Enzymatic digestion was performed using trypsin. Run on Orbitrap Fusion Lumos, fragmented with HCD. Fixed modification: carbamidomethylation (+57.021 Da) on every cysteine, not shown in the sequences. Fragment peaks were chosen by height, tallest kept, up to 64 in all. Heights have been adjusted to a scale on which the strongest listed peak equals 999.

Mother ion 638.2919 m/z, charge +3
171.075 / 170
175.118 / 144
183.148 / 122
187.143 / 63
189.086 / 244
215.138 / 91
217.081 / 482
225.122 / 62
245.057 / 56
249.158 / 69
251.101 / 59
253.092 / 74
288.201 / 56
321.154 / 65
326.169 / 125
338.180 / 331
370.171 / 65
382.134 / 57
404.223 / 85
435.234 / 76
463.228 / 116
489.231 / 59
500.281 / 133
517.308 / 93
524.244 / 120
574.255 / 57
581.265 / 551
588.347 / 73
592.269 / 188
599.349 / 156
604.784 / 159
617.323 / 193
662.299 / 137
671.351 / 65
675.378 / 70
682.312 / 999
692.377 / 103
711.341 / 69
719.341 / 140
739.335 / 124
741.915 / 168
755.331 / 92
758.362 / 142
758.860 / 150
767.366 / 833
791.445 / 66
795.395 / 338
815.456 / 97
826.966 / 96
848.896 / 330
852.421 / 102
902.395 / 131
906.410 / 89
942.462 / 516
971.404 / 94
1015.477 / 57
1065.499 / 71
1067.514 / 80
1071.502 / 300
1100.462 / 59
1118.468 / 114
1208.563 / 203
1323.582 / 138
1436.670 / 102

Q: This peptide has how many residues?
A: Number of residues: 16.

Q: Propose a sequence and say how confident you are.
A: TDYPLDHEFITGGEYR
Chance of being right: 0.99
Next best: nothing close

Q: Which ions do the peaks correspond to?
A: 682.312 y(6) | 767.366 y(13)(2+) | 581.265 y(5) | 942.462 y(8) | 217.081 b(2) | 795.395 y(7) | 338.180 y(2) | 848.896 y(14)(2+) | 1071.502 y(9) | 189.086 a(2) | 1208.563 y(10) | 592.269 int PLDHE | 604.784 y(10)(2+) | 758.860 y(13)-17(2+) | 175.118 y(1) | 758.362 y(13)-18(2+) | 1323.582 y(11) | 662.299 y(11)(2+) | 326.169 int PLD | 739.335 int PLDHEF | 524.244 y(4) | 463.228 int PLDH | 1118.468 b(9) | 1436.670 y(12) | 971.404 b(8) | 215.138 int IT | 906.410 y(15)(2+) | 253.092 int DH | 321.154 y(2)-17 | 187.143 int IT-28 | 1100.462 b(9)-18 | 489.231 int DYPL | 382.134 int DHE

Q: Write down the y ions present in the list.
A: y1, y2, y4, y5, y6, y7, y8, y9, y10, y11, y12, y13, y14 and y15.

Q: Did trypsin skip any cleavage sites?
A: No missed sites.